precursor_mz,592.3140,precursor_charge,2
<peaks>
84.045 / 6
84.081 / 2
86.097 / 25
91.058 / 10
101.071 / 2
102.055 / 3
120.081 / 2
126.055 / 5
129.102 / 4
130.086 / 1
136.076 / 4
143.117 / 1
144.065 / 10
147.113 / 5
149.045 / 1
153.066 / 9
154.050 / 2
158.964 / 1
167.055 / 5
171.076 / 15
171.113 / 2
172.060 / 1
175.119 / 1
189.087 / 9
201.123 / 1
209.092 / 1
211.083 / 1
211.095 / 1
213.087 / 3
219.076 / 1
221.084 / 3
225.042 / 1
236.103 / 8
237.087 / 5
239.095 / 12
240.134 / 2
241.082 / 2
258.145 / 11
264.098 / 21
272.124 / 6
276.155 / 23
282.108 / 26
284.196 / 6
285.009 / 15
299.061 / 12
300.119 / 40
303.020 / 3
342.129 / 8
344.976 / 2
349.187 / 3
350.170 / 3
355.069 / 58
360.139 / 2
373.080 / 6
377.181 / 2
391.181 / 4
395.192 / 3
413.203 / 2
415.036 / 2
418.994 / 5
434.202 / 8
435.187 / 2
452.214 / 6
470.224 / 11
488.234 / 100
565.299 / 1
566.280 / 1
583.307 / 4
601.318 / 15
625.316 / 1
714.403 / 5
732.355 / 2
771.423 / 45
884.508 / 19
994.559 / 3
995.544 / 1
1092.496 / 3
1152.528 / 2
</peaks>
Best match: [+42.0106]-EQIGLIPDEK
Estimated confidence: likely, 80%
Neutral mass: 1182.613 Da
Peak identities: y(1) = 147.113; y(2) = 276.155; y(3) = 391.181; y(4) = 488.234; y(5) = 601.318; y(6) = 714.403; y(7) = 771.423; y(8) = 884.508; b(1) = 172.060; b(2) = 300.119; b(3) = 413.203; b(4) = 470.224; b(5) = 583.307; y(1)-H2O = 129.102; y(1)-NH3 = 130.086; y(2)-H2O = 258.145; y(9)-H2O = 994.559; y(9)-NH3 = 995.544; b(2)-H2O = 282.108; b(3)-H2O = 395.192; b(4)-H2O = 452.214; b(5)-H2O = 565.299; b(5)-NH3 = 566.280; a(1) = 144.065; a(2) = 272.124; int IG-CO = 143.117; int IG = 171.113; int PD = 213.087; int IGL = 284.196; int PDE = 342.129; immonium E-H2O = 84.045; immonium K-NH3 = 84.081; immonium L/I = 86.097; immonium Q = 101.071; immonium E = 102.055

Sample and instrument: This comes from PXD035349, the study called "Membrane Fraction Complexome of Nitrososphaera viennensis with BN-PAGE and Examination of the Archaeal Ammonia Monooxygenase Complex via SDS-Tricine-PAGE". The sample material stems from Nitrososphaera viennensis EN76. Conditions of this sample: strain: EN76; material: membrane fraction; medium: freshwater medium with ammonium chloride and pyruvate; setting: continuous bioreactor culture; extract: n-dodecyl-beta-D-maltoside solubilised membrane proteins, gel bands. Proteins were digested with trypsin. Instrument of acquisition: Q Exactive HF. Fragment peaks have been charge-reduced to 1+ wherever their charge could be determined.